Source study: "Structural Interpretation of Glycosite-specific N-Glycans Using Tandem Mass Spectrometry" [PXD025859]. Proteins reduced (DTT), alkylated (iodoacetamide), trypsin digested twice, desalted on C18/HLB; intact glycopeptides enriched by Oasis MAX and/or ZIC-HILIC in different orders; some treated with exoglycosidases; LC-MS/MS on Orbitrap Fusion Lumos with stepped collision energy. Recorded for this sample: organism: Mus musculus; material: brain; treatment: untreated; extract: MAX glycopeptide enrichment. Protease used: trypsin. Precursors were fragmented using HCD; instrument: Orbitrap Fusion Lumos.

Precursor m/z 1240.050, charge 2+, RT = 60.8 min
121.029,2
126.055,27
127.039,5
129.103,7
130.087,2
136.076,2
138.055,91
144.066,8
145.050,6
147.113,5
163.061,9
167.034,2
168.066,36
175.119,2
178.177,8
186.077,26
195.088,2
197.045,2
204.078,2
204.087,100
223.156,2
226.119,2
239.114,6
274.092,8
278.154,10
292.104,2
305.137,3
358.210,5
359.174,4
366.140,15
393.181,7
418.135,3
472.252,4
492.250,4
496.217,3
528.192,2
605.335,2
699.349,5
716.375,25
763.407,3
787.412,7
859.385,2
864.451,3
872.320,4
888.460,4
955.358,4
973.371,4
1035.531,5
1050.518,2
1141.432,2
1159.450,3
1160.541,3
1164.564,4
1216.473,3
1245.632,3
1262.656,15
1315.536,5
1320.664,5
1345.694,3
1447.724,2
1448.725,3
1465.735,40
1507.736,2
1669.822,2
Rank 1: HTQESC(cam)ETWGVNGETGTLVDMK
Conf.: fairly confident
Modified residues: carbamidomethylation on C6
Monoisotopic mass: 2478.0791 Da
Intensity explained: 14%
Backbone bonds with an ion: 15 of 21
Measured neutral mass: 2478.085 Da
Order taken from the database: H1-T2, Q3-E4, S5-E7, G13-E14, G16-T17
Fragment ions:
| m/z | ion |
|---|---|
| 129.103 | y(1)-18 |
| 130.087 | y(1)-17 |
| 147.113 | y(1) |
| 239.114 | b(2) |
| 278.154 | y(2) |
| 393.181 | y(3) |
| 492.250 | y(4) |
| 496.217 | b(4) |
| 605.335 | y(5) |
| 763.407 | y(7) |
| 864.451 | y(8) |
| 872.320 | b(7) |
| 955.358 | b(8)-18 |
| 973.371 | b(8) |
| 1050.518 | y(10) |
| 1141.432 | b(9)-18 |
| 1159.450 | b(9) |
| 1164.564 | y(11) |
| 1216.473 | b(10) |
| 1315.536 | b(11) |